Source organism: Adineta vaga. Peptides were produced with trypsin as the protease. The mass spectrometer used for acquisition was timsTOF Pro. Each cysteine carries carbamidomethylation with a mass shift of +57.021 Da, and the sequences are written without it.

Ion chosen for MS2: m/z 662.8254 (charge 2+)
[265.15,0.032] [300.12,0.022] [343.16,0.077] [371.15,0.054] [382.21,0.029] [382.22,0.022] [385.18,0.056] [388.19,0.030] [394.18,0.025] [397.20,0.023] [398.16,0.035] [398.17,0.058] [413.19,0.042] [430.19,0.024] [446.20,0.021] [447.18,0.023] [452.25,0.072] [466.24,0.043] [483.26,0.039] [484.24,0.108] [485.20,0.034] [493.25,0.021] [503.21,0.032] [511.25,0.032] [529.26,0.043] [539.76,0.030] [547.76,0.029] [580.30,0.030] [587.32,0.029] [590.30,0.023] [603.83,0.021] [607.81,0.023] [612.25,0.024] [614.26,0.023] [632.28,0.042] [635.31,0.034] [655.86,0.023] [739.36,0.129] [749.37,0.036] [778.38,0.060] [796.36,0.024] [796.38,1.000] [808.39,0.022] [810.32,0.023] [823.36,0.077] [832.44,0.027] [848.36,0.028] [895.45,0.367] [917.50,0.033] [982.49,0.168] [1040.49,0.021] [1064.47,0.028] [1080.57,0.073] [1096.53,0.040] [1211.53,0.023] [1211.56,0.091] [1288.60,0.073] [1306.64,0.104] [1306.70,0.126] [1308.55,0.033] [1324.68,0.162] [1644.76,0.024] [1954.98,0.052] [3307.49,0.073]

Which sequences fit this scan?
LDNSVGSAEASFK, confident

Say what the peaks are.
343.16 b3, 430.19 b4, 452.25 y4, 511.25 b5-18, 529.26 b5, 539.76 y11-18^2+, 635.31 y6-17, 739.36 y7, 778.38 y8-18, 796.38 y8, 895.45 y9, 982.49 y10, 1096.53 y11, 1211.56 y12